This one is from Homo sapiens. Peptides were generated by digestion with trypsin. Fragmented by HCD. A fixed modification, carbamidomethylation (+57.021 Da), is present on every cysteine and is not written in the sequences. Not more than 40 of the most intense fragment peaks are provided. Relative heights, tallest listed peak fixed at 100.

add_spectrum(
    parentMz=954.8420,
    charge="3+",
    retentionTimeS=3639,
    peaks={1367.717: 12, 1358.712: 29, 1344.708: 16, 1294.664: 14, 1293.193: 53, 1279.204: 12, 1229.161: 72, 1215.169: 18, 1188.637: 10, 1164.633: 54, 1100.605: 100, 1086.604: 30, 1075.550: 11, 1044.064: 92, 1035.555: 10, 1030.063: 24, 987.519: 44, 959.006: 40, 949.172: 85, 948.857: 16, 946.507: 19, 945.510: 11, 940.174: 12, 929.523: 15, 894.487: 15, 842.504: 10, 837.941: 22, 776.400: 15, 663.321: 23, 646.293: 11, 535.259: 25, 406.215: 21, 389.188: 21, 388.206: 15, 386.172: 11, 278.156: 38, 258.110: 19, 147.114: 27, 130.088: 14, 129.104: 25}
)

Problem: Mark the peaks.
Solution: 129.104: y1-H2O, 130.088: y1-NH3, 147.114: y1, 258.110: int QE, 278.156: y2, 386.172: int QEQ, 388.206: y3-H2O, 389.188: y3-NH3, 406.215: y3, 535.259: y4, 646.293: y5-NH3, 663.321: y5, 776.400: y6, 837.941: b14^2+, 842.504: b7, 894.487: b15^2+, 929.523: b8, 946.507: y8, 949.172: p-NH3^3+, 959.006: b16^2+, 987.519: b17^2+, 1035.555: b18-NH3^2+, 1044.064: b18^2+, 1075.550: y9, 1100.605: b19^2+, 1164.633: b20^2+, 1188.637: y10, 1229.161: b21^2+, 1293.193: b22^2+, 1344.708: y23-H2O^2+, 1358.712: b23^2+

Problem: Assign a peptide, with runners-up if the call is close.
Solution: RVTMILQSPSFREELEGLIQEQMK, 0.99